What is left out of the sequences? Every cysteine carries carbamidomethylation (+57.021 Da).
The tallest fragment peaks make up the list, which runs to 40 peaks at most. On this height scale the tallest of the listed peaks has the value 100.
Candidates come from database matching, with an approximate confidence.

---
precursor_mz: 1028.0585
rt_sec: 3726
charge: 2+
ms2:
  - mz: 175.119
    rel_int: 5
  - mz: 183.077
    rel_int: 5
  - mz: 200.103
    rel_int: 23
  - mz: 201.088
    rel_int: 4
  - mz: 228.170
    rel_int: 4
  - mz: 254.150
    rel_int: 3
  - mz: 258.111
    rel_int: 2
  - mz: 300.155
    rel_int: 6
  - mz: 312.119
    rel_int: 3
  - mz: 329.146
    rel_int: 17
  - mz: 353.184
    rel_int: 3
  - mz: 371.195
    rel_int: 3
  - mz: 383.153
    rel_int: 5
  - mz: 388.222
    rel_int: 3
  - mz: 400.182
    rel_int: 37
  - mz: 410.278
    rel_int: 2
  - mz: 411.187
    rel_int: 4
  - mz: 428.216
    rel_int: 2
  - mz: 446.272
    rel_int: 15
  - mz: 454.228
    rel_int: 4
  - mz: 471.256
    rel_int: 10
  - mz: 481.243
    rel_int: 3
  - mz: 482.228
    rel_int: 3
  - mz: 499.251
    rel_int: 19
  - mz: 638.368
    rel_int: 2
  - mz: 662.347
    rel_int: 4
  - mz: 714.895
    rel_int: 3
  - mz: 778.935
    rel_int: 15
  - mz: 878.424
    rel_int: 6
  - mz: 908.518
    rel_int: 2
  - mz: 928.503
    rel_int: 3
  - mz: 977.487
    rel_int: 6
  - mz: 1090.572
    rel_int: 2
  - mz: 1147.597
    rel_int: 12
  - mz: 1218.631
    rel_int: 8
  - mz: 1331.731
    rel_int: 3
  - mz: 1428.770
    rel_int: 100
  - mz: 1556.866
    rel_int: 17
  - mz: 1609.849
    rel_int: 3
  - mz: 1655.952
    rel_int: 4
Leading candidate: AQEAVKPLAGLVSETDATVR
Assignment confidence: secure
Formula: C88H151N25O31
Monoisotopic mass: 2054.1008 Da
Precursor error: +0.8 ppm
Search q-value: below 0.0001
Organism: Myxococcus xanthus
Residues the ladder does not order: A1-Q2, P7-L8, S13-E14, T15-D16, A17-V19
Fragment annotation:
175.119  y1
183.077  b2-NH3
200.103  b2
201.088  EA internal
228.170  VK internal
258.111  QE internal
300.155  EAV internal
312.119  b3-NH3
329.146  b3
383.153  b4-NH3
400.182  b4
410.278  KPLA internal
428.216  QEAV internal
446.272  y4
471.256  a5
481.243  b5-H2O
482.228  b5-NH3
499.251  b5
662.347  y6
714.895  y14²⁺
778.935  y15²⁺
878.424  y8
908.518  b9
928.503  y18²⁺
977.487  y9
1090.572  y10
1147.597  y11
1218.631  y12
1428.770  y14
1556.866  y15
1609.849  b16

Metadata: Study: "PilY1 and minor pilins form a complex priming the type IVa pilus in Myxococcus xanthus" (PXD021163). Material from Myxococcus xanthus DK 1622 was analysed. Sample details: strain: DK1622 derivative. Enzymatic digestion was performed using trypsin. Spectra were acquired on Q Exactive.